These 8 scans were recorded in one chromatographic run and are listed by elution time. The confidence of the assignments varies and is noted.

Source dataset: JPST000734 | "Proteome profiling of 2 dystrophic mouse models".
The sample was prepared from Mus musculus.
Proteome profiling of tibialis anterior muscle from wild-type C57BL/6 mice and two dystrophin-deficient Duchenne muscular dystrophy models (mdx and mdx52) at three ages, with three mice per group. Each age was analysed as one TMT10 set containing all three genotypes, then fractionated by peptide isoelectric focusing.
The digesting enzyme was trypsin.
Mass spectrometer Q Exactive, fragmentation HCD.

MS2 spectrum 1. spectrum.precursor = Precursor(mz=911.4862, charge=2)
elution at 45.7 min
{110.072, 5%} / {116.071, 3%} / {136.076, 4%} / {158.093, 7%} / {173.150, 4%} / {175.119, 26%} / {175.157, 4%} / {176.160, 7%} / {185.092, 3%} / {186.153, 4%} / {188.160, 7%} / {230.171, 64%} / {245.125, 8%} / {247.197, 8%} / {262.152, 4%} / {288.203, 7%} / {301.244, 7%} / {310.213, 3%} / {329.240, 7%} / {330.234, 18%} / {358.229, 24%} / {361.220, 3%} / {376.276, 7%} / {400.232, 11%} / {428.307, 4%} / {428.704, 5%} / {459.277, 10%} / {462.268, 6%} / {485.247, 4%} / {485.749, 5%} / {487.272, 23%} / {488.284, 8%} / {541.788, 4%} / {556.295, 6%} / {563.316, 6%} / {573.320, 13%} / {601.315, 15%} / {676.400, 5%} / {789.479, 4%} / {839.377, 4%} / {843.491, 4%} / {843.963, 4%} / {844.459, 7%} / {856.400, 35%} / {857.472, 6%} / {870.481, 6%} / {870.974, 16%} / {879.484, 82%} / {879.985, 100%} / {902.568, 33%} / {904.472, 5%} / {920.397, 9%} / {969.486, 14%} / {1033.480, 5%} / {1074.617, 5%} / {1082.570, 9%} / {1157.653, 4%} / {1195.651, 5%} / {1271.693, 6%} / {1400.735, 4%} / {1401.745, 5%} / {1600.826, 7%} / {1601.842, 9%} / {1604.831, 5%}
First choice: [+229.1629]-QENM[+15.9949]GDLLLTTVSR
Est. probability: 0.99
Protein match: Pericentrin (Pcnt, P48725) | Protein positions: 1380-1393 | Organism: Mus musculus | Neutral mass: 1820.958 Da
Matched peaks: 158.093 -> y1-17 | 175.119 -> y1 | 230.171 -> intact tag | 245.125 -> y2-17 | 262.152 -> y2 | 330.234 -> a1 | 358.229 -> b1 | 361.220 -> y3 | 459.277 -> a2 | 462.268 -> y4 | 487.272 -> b2 | 563.316 -> y5 | 573.320 -> a3 | 601.315 -> b3 | 676.400 -> y6 | 789.479 -> y7 | 856.400 -> b6-64 | 879.484 -> precursor-64(2+) | 879.985 -> precursor-64(2+) isotope | 902.568 -> y8 | 920.397 -> b6 | 969.486 -> b7-64 | 1033.480 -> b7 | 1074.617 -> y10 | 1082.570 -> b8-64 | 1157.653 -> y11-64 | 1195.651 -> b9-64 | 1271.693 -> y12-64 | 1400.735 -> y13-64 | 1401.745 -> y13-64 isotope

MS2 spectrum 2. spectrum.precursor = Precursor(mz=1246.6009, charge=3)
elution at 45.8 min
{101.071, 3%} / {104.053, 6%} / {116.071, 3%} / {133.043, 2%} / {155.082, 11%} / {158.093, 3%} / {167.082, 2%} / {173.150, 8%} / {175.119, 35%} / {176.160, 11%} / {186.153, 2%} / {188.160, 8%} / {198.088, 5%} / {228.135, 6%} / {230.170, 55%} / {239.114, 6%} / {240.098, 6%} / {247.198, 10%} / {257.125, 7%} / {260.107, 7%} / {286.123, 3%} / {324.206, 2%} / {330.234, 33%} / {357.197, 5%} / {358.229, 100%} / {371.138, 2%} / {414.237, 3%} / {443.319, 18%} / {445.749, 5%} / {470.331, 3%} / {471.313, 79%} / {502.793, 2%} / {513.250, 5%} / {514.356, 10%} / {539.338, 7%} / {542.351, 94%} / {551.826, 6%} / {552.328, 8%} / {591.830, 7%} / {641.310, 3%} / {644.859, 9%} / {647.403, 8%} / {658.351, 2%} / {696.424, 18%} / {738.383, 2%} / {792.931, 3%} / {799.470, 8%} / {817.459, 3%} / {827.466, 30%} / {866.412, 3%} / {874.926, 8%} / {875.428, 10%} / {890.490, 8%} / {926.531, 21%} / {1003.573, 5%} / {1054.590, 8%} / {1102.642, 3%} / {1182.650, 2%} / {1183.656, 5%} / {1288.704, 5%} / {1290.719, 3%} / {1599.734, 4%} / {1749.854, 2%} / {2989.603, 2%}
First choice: [+229.1629]-QLAPGMVQQMQSVC[+57.0215]SDC[+57.0215]NGEGEVINEK[+229.1629]DR
Est. probability: 0.99
Protein match: DnaJ homolog subfamily A member 2 (Dnaja2, Q9QYJ0) | Protein positions: 173-201 | Organism: Mus musculus | Neutral mass: 3736.781 Da
Matched peaks: 101.071 -> imm(Q) | 104.053 -> imm(M) | 133.043 -> imm(C(cam)) | 155.082 -> int. PG | 158.093 -> y1-17 | 175.119 -> y1 | 228.135 -> int. VQ | 230.170 -> intact tag | 257.125 -> int. QQ | 260.107 -> int. QM | 286.123 -> int. PGM | 324.206 -> y3(2+) | 330.234 -> a1 | 358.229 -> b1 | 443.319 -> a2 | 445.749 -> y5(2+) | 471.313 -> b2 | 513.250 -> int. PGMVQ | 514.356 -> a3 | 542.351 -> b3 | 551.826 -> y7(2+) | 552.328 -> y7(2+) isotope | 641.310 -> int. PGMVQQ | 644.859 -> y9(2+) | 647.403 -> y3 | 696.424 -> b5 | 799.470 -> a6 | 827.466 -> b6 | 866.412 -> y13-17(2+) | 874.926 -> y13(2+) | 875.428 -> y13(2+) isotope | 890.490 -> y5 | 926.531 -> b7 | 1003.573 -> y6 | 1054.590 -> b8 | 1102.642 -> y7 | 1182.650 -> b9 | 1288.704 -> y9

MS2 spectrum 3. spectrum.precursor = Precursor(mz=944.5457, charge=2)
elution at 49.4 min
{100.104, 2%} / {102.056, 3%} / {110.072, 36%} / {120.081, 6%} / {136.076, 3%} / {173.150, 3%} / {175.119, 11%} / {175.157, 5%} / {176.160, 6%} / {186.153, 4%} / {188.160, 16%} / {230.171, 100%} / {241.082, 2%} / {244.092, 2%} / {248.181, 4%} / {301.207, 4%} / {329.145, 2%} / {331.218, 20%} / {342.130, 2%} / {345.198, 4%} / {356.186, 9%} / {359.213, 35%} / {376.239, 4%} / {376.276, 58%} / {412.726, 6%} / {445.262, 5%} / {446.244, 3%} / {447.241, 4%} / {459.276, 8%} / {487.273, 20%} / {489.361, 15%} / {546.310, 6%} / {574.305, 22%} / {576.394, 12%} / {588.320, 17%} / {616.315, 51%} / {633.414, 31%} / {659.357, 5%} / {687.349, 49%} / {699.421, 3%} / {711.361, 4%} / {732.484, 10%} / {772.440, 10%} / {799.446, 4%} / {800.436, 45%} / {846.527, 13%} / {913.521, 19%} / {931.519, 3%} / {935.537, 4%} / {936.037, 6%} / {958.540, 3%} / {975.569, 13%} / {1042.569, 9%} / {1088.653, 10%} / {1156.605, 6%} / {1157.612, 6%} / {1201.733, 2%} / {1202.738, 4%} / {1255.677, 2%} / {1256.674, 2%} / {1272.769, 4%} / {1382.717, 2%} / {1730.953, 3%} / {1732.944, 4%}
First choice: [+229.1629]-EQEAIIENVGSLK[+229.1629]
Est. probability: 0.99
Protein match: Microtubule-actin cross-linking factor 1, isoforms 1/2/3/4 (Macf1, Q9QXZ0) | Protein positions: 2090-2102 | Organism: Mus musculus | Neutral mass: 1887.077 Da
Matched peaks: 102.056 -> imm(E) | 230.171 -> intact tag | 244.092 -> int. EN | 329.145 -> int. QEA | 331.218 -> a1 | 359.213 -> b1 | 376.276 -> y1 | 459.276 -> a2 | 487.273 -> b2 | 489.361 -> y2 | 576.394 -> y3 | 588.320 -> a3 | 616.315 -> b3 | 633.414 -> y4 | 659.357 -> a4 | 687.349 -> b4 | 732.484 -> y5 | 772.440 -> a5 | 800.436 -> b5 | 846.527 -> y6 | 913.521 -> b6 | 935.537 -> precursor-18(2+) | 936.037 -> precursor-17(2+) | 958.540 -> y7-17 | 975.569 -> y7 | 1042.569 -> b7 | 1088.653 -> y8 | 1156.605 -> b8 | 1157.612 -> b8 isotope | 1201.733 -> y9 | 1255.677 -> b9 | 1256.674 -> b9 isotope | 1272.769 -> y10

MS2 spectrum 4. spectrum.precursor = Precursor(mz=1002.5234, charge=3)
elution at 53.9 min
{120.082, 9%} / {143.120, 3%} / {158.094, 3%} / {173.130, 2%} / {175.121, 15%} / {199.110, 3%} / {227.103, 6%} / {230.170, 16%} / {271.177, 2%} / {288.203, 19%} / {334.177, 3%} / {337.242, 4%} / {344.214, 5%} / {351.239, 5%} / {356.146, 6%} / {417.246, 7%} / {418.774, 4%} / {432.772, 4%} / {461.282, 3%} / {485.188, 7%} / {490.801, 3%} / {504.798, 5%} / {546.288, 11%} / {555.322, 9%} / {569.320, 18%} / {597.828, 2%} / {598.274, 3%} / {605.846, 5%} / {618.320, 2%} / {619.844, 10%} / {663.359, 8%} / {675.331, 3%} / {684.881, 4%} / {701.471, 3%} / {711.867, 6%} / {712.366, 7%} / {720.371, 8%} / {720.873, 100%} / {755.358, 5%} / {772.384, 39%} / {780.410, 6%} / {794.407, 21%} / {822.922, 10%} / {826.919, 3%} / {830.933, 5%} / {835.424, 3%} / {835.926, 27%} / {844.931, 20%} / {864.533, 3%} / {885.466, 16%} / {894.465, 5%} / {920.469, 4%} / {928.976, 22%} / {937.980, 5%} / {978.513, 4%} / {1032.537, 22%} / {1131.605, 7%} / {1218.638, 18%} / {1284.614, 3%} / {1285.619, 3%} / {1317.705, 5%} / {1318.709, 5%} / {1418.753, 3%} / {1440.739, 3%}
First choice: [+229.1629]-NK[+229.1629]YGSETSDFTVSVFIPEEELR
Est. probability: 0.99
Protein match: Myomesin-1 (Myom1, Q62234) | Protein positions: 1632-1653 | Organism: Mus musculus | Neutral mass: 3004.548 Da
Matched peaks: 120.082 -> imm(F) | 158.094 -> y1-17 | 175.121 -> y1 | 199.110 -> int. PE-28 | 227.103 -> int. PE | 230.170 -> intact tag | 271.177 -> y2-17 | 288.203 -> y2 | 334.177 -> int. SVF | 344.214 -> b1 | 351.239 -> b2(2+) | 356.146 -> int. PEE | 417.246 -> y3 | 432.772 -> b3(2+) | 461.282 -> b4(2+) | 485.188 -> int. PEEE | 504.798 -> b5(2+) | 546.288 -> y4 | 569.320 -> b6(2+) | 598.274 -> int. PEEEL | 619.844 -> b7(2+) | 663.359 -> b8(2+) | 675.331 -> y5 | 701.471 -> b2 | 711.867 -> b9-18(2+) | 712.366 -> b9-17(2+) | 720.873 -> b9(2+) | 755.358 -> y6-17 | 772.384 -> y6 | 794.407 -> b10(2+) | 835.926 -> b11-18(2+) | 844.931 -> b11(2+) | 864.533 -> b3 | 885.466 -> y7 | 894.465 -> b12(2+) | 928.976 -> b13-18(2+) | 937.980 -> b13(2+) | 978.513 -> b14-18(2+) | 1032.537 -> y8 | 1131.605 -> y9 | 1218.638 -> y10 | 1317.705 -> y11 | 1318.709 -> y11 isotope | 1418.753 -> y12 | 1440.739 -> b9

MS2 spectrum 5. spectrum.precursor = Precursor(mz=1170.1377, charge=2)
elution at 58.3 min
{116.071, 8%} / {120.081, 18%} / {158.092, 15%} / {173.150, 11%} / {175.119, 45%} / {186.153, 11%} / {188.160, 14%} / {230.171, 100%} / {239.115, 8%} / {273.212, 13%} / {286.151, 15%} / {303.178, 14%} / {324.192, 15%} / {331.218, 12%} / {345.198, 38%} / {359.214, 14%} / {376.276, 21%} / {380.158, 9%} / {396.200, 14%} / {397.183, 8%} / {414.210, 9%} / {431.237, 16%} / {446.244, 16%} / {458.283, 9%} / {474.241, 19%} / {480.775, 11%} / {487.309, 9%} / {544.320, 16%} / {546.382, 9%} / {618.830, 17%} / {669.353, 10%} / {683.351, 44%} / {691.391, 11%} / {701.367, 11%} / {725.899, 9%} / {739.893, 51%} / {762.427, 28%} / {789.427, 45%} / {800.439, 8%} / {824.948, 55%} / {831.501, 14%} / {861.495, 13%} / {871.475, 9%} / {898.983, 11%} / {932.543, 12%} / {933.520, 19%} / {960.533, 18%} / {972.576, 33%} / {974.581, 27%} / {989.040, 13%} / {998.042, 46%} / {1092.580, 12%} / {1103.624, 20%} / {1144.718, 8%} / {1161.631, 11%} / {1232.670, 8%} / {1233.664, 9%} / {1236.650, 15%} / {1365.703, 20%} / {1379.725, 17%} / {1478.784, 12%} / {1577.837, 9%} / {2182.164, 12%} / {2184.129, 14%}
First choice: [+229.1629]-DEK[+229.1629]EFEELVAFIQQR
Est. probability: 0.99
Protein match: Titin (Ttn, A2ASS6) | Protein positions: 9523-9537 | Organism: Mus musculus | Neutral mass: 2338.261 Da
Matched peaks: 120.081 -> imm(F) | 158.092 -> y1-17 | 175.119 -> y1 | 230.171 -> intact tag | 286.151 -> y2-17 | 303.178 -> y2 | 345.198 -> b1 | 414.210 -> y3-17 | 431.237 -> y3 | 446.244 -> a2 | 474.241 -> b2 | 487.309 -> int. EK[+229.1629] | 544.320 -> y4 | 683.351 -> b7(2+) | 691.391 -> y5 | 739.893 -> b8(2+) | 762.427 -> y6 | 789.427 -> b9(2+) | 824.948 -> b10(2+) | 831.501 -> b3 | 861.495 -> y7 | 932.543 -> a4 | 933.520 -> y13(2+) | 960.533 -> b4 | 974.581 -> y8 | 989.040 -> y14-18(2+) | 998.042 -> y14(2+) | 1103.624 -> y9 | 1161.631 -> precursor-17(2+) | 1232.670 -> y10 | 1233.664 -> y10 isotope | 1236.650 -> b6 | 1365.703 -> b7 | 1379.725 -> y11 | 1478.784 -> b8 | 1577.837 -> b9

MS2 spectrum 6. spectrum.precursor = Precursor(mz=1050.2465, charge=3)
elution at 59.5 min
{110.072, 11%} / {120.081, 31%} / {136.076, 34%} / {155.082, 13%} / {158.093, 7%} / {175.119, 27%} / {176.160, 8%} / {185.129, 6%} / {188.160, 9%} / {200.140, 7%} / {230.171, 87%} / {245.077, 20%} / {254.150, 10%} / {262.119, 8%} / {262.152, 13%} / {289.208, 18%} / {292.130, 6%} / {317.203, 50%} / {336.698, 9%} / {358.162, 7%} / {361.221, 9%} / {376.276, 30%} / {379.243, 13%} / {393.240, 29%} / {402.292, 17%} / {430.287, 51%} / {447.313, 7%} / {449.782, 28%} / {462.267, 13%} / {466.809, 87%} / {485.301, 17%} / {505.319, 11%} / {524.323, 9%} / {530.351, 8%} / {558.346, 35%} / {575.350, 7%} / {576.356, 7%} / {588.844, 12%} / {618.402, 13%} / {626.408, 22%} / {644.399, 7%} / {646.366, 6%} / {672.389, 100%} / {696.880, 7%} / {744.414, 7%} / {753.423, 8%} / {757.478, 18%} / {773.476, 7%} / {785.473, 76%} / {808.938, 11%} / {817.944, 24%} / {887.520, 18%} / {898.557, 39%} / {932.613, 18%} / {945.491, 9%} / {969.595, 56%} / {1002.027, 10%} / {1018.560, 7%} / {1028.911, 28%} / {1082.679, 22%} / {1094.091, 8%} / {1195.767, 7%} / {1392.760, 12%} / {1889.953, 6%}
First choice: none found
Neutral mass: 3147.718 Da

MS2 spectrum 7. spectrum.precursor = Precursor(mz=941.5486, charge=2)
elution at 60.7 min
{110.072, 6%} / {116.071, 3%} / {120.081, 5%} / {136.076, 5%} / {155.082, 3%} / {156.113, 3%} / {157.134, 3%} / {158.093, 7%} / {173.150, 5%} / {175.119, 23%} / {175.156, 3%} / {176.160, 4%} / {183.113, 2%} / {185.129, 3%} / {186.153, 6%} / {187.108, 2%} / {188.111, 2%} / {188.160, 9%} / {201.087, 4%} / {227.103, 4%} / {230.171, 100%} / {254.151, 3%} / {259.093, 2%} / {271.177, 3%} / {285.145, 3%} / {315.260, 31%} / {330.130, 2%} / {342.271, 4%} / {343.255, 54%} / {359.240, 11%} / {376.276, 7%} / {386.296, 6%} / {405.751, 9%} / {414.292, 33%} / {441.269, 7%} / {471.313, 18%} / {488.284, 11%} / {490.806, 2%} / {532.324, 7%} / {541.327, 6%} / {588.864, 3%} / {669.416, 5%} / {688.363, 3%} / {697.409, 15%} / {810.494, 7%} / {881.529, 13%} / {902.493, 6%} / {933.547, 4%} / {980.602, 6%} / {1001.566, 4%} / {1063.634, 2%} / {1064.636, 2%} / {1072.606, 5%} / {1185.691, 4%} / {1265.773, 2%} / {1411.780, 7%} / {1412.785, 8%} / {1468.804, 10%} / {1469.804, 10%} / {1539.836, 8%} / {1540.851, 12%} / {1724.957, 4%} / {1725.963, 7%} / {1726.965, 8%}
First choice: [+229.1629]-LAGPELAVTLAEEALR
Est. probability: 0.99
Protein match: tRNA (guanosine(18)-2'-O)-methyltransferase TARBP1 (Tarbp1, E9Q368) | Protein positions: 96-111 | Organism: Mus musculus | Neutral mass: 1881.083 Da
Matched peaks: 155.082 -> int. GP | 157.134 -> int. LA-28 | 158.093 -> y1-17 | 175.119 -> y1 | 185.129 -> int. LA | 201.087 -> int. AE | 227.103 -> int. PE | 230.171 -> intact tag | 259.093 -> int. EE | 271.177 -> y2-17 | 315.260 -> a1 | 330.130 -> int. AEE | 343.255 -> b1 | 359.240 -> y3 | 386.296 -> a2 | 414.292 -> b2 | 471.313 -> b3 | 488.284 -> y4 | 669.416 -> a5 | 688.363 -> y6 | 697.409 -> b5 | 810.494 -> b6 | 881.529 -> b7 | 902.493 -> y8 | 980.602 -> b8 | 1001.566 -> y9 | 1063.634 -> b9-18 | 1064.636 -> b9-18 isotope | 1072.606 -> y10 | 1185.691 -> y11 | 1265.773 -> b11 | 1411.780 -> y13 | 1412.785 -> y13 isotope | 1468.804 -> y14 | 1469.804 -> y14 isotope | 1539.836 -> y15 | 1540.851 -> y15 isotope

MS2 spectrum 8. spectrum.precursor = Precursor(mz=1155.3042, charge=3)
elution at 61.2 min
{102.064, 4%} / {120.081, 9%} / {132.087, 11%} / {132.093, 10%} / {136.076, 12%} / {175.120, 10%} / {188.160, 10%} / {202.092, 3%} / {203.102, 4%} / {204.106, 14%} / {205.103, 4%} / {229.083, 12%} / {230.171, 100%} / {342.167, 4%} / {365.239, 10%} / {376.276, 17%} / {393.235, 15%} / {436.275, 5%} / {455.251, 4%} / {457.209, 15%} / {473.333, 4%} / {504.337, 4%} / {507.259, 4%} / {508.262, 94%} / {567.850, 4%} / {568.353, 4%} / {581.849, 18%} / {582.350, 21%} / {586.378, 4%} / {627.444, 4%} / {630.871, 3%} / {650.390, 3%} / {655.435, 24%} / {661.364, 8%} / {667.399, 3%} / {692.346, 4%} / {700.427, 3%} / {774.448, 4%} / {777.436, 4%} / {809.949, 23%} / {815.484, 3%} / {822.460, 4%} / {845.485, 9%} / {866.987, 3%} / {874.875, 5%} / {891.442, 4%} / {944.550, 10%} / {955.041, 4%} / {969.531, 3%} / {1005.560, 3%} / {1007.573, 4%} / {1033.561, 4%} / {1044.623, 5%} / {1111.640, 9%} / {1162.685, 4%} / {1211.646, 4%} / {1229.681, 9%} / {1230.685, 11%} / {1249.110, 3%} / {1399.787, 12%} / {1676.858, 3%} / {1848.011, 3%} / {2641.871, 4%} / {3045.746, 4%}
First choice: [+229.1629]-YDPSLK[+229.1629]PPFDIGFEGIGEVVALGLSASAR
Est. probability: 0.90
Protein match: Prostaglandin reductase-3 (Ptgr3, Q8BGC4) | Protein positions: 86-114 | Organism: Mus musculus | Neutral mass: 3462.891 Da
Matched peaks: 120.081 -> imm(F) | 136.076 -> imm(Y) | 175.120 -> y1 | 230.171 -> intact tag | 365.239 -> a1 | 393.235 -> b1 | 457.209 -> int. PPFD | 508.262 -> b2 | 581.849 -> b6(2+) | 582.350 -> b6(2+) isotope | 655.435 -> int. PSLK[+229.1629] | 661.364 -> y7 | 692.346 -> b4 | 774.448 -> y8 | 809.949 -> b10(2+) | 845.485 -> y9 | 944.550 -> y10 | 1162.685 -> b6 | 1229.681 -> y13 | 1230.685 -> y13 isotope | 1399.787 -> y15